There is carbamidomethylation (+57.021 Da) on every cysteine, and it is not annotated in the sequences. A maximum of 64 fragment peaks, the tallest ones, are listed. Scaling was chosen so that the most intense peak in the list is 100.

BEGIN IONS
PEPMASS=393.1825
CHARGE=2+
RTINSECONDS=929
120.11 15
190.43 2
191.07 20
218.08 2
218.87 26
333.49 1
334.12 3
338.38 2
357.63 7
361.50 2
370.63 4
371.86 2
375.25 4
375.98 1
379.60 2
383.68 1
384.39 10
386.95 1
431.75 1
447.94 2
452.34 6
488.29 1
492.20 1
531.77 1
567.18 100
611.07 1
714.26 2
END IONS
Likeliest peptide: MSAYTGR, probability 0.55 or another sequence or form, probability 0.45
Peak assignments:
ion	m/z
y5	567.18
b2	218.87
a2	191.07
precursor-H2O(2+)	384.39

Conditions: Proteolytic enzyme: trypsin. Spectra from LTQ Orbitrap, fragmentation method CID. Fragment m/z values are accurate only to about 0.5.